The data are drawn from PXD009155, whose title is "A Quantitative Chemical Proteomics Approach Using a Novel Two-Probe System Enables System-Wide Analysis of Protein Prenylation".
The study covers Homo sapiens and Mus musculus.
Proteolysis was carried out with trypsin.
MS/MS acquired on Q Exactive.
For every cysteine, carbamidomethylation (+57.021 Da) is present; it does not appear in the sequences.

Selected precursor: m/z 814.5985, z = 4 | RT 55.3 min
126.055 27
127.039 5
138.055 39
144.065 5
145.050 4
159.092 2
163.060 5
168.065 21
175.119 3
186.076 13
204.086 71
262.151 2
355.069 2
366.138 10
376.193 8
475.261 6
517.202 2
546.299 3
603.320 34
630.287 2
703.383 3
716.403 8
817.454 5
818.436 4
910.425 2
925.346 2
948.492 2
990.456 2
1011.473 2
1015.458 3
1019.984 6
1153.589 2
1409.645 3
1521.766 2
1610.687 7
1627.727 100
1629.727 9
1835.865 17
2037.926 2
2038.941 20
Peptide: WTNDLGSN(HexNAc3Hex5)MTIGAVNSR (confidence 90%)
Modified residues: an N-glycan of composition HexNAc3Hex5 on N8
Molecular formula: C130H211N27O67S
Precursor mass error: -0.2 ppm
Share of listed intensity explained: 60%
Bonds covered: 11 of 16
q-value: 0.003
Source protein: Avidin (AVD, P02701)
Position in protein: 34-50
Peak annotations:
126.055 27 ?
127.039 5 ?
138.055 39 HexNAc fragment oxonium
144.065 5 HexNAc fragment oxonium
145.050 4 ?
159.092 2 immonium W
163.060 5 ?
168.065 21 HexNAc-2H2O oxonium
175.119 3 y1
186.076 13 HexNAc-H2O oxonium
204.086 71 HexNAc oxonium
262.151 2 y2
355.069 2 ?
366.138 10 HexHexNAc oxonium
376.193 8 y3
475.261 6 y4
517.202 2 b4
546.299 3 y5
603.320 34 y6
630.287 2 b5
703.383 3 ?
716.403 8 y7
817.454 5 y8
818.436 4 ?
910.425 2 ?
925.346 2 ?
948.492 2 y9
990.456 2 ?
1011.473 2 ?
1015.458 3 ?
1019.984 6 Y1^2
1153.589 2 ?
1409.645 3 ?
1521.766 2 ?
1610.687 7 ?
1627.727 100 ?
1629.727 9 ?
1835.865 17 Y0
2037.926 2 ?
2038.941 20 Y1